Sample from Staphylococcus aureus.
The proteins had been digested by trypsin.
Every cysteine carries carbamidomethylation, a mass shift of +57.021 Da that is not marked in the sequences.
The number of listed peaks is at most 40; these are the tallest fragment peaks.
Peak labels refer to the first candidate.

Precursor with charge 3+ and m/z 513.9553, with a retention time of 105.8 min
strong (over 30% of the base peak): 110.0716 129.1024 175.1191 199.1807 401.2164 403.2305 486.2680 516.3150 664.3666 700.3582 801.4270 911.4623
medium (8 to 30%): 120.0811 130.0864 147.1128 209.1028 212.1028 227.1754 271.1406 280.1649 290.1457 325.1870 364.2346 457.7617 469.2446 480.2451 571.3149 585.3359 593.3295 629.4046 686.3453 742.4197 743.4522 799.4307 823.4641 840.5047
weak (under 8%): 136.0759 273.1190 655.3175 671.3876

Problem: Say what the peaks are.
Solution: y1 at 175.1191, internal IL-CO at 199.1807, internal PN at 212.1028, internal IL at 227.1754, internal GNV at 271.1406, y2-NH3 at 273.1190, y2 at 290.1457, internal PNI at 325.1870, y3 at 403.2305, b5-NH3 at 469.2446, b5 at 486.2680, y4 at 516.3150, b6 at 585.3359, y5 at 629.4046, b7 at 700.3582, y6 at 743.4522, y7-NH3 at 823.4641, y7 at 840.5047, b9 at 911.4623

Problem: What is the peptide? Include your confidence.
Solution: SKGNVVDPNILIDR
Probability: 98%

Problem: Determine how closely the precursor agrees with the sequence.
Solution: m/z (calc) = 513.9545; error = +1.6 ppm.

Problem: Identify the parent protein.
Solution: Methionine--tRNA ligase (metG, P67578), residues 312 to 325.

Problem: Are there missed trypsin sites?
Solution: The peptide has 1, after K2.